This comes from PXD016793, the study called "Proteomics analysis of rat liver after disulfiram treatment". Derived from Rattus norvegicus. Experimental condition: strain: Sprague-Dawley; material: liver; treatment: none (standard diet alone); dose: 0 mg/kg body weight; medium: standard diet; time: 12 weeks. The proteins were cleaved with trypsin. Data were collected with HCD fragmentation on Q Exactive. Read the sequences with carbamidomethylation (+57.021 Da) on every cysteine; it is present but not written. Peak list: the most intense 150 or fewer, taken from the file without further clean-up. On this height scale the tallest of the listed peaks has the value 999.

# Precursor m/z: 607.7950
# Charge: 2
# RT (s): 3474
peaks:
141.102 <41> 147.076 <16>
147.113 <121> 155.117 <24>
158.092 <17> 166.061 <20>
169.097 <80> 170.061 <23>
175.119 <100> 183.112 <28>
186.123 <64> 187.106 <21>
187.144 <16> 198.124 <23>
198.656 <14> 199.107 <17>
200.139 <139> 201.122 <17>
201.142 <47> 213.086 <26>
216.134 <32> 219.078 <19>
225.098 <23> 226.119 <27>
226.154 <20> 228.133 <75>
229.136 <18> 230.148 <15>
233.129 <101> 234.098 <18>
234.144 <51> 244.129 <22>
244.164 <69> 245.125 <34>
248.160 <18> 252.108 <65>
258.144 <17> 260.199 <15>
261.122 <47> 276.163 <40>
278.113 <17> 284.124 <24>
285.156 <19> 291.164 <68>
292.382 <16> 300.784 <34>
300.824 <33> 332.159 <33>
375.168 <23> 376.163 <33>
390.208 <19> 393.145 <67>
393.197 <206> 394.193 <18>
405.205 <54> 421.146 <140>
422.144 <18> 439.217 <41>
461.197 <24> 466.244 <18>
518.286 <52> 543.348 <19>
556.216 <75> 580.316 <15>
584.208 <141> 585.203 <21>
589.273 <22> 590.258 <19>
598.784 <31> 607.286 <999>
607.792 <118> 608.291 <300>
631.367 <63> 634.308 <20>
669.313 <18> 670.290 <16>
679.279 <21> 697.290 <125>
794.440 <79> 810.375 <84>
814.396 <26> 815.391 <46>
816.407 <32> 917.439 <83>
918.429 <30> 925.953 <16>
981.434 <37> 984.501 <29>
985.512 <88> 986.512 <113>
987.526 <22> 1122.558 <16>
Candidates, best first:
1. [-17.0265]-QGDHYILNGSK, 0.99
Mods: cyclisation to pyroglutamate on the N-terminus; Chemical formula: C53H79N15O18; Monoisotopic mass: 1213.5728 Da; Precursor mass error: +2.2 ppm; Bond coverage: 8 of 10; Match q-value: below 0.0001; Measured neutral mass: 1213.575 Da
Peak assignments: 147.113 y(1) | 216.134 y(2)-H2O | 234.144 y(2) | 285.156 internal LNG | 291.164 y(3) | 405.205 y(4) | 421.146 b(4) | 466.244 y(8)^2 | 518.286 y(5) | 556.216 a(5) | 584.208 b(5) | 598.784 precursor-H2O^2 | 607.792 precursor^2 | 631.367 y(6) | 679.279 b(6)-H2O | 697.290 b(6) | 794.440 y(7) | 810.375 b(7) | 981.434 b(9)